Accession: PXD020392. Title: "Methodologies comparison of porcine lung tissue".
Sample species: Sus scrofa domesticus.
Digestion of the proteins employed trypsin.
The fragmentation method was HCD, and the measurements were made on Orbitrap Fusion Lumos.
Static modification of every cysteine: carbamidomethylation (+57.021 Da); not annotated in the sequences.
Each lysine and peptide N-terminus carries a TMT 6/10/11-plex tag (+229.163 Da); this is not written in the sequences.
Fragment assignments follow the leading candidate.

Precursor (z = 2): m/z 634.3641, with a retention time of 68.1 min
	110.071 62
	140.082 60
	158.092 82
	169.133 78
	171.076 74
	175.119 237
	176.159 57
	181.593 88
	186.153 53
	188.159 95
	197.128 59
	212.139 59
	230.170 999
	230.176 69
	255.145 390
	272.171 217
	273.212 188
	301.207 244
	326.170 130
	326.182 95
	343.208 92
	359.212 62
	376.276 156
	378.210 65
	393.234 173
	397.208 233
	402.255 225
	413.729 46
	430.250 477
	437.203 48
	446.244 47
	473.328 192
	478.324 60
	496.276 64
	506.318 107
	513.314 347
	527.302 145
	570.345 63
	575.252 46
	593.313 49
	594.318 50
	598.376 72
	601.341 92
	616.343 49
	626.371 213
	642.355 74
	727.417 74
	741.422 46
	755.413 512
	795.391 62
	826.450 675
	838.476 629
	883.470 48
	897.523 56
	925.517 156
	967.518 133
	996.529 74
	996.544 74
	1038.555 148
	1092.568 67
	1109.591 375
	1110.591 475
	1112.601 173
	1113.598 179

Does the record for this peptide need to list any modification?
Nope.

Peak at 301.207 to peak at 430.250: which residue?
The two peaks differ by 129.043; this matches glutamate (E), residue mass 129.043.

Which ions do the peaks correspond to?
230.170 (cleaved tag); 826.450 (b6); 838.476 (y8); 755.413 (b5); 430.250 (b2); 255.145 (y2-17); 513.314 (y5); 301.207 (b1); 175.119 (y1); 397.208 (internal PVEA); 402.255 (a2); 272.171 (y2); 626.371 (b4); 273.212 (a1); 925.517 (b7); 527.302 (b3); 967.518 (y9); 326.170 (internal EPV); 326.182 (y3-17); 343.208 (y3); 158.092 (y1-17); 169.133 (internal PV-28); 727.417 (a5); 642.355 (y6); 598.376 (a4); 496.276 (internal PVEAV); 197.128 (internal PV); 897.523 (a7); 741.422 (y7)

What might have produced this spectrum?
AEPVEAVAPR (99%)

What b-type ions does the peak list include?
b1, b2, b3, b4, b5, b6 and b7.

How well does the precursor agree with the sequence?
Error in ppm: +0.1 (calculated m/z 634.3640).

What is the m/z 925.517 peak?
The identity of the m/z 925.517 peak is b7: the first 7 residues (AEPVEAV), charge 1+.

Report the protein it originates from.
Poly [ADP-ribose] polymerase (PARP1, A0A0B8RZA8), residues 491 to 500.